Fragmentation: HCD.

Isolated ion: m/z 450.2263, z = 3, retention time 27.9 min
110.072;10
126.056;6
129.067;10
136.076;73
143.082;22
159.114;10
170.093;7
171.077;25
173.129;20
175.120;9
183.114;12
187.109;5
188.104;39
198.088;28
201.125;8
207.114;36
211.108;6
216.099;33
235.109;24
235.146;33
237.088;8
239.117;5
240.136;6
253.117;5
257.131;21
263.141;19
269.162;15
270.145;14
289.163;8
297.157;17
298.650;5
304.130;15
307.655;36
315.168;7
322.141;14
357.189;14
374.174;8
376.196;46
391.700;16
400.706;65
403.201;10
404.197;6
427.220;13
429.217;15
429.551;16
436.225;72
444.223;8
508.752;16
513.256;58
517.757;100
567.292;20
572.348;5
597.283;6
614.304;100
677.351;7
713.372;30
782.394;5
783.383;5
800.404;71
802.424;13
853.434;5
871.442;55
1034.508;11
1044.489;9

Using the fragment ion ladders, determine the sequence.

A precursor at m/z 450.2263 with charge 3+ means a neutral mass of 1347.657 Da.

The y ions, taken from the C-terminus, build up from water plus a proton (19.018):
y1 175.120: +156.102 = R
y2 289.163: +114.043 = N
y3 376.196: +87.033 = S
y4 513.256: +137.060 = H
y5 614.304: +101.048 = T
y6 713.372: +99.068 = V
y7 800.404: +87.032 = S
y8 871.442: +71.038 = A
y9 1034.508: +163.066 = Y
How far from the last y ion to MH+? 314.16 = a gap that could be K + W, or Q + W

b series, N-terminal residue first, counted from a proton (1.007):
b2 216.099: +215.092 = a gap that could be N + T, or Q + S
b3 315.168: +99.069 = V

These steps get as far as (215.092 Da)VYASVTHSNR, leaving the gaps open.

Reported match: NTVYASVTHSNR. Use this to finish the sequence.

215.092 = NT (calculated 215.091)
Whole peptide: calculated 1347.653 Da, measured 1347.657.

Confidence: almost certain
Matched peaks: 175.120 = y1 | 289.163 = y2 | 376.196 = y3 | 513.256 = y4 | 257.131 = y4(2+) | 614.304 = y5 | 307.655 = y5(2+) | 713.372 = y6 | 357.189 = y6(2+) | 800.404 = y7 | 400.706 = y7(2+) | 871.442 = y8 | 436.225 = y8(2+) | 1034.508 = y9 | 517.757 = y9(2+) | 567.292 = y10(2+) | 216.099 = b2 | 315.168 = b3 | 597.283 = y5-NH3 | 298.650 = y5-H2O(2+) | 782.394 = y7-H2O | 783.383 = y7-NH3 | 391.700 = y7-H2O(2+) | 853.434 = y8-H2O | 427.220 = y8-H2O(2+) | 508.752 = y9-H2O(2+) | 198.088 = b2-H2O | 297.157 = b3-H2O | 188.104 = a2 | 444.223 = prec-H2O(3+) | 159.114 = int. SV-CO | 173.129 = int. TV-CO | 183.114 = int. TV-H2O | 187.109 = int. SV | 201.125 = int. TV | 207.114 = int. YA-CO | 235.109 = int. YA | 235.146 = int. VY-CO | 239.117 = int. TH | 263.141 = int. VY | 304.130 = int. YAS-H2O | 322.141 = int. YAS | 110.072 = imm H | 136.076 = imm Y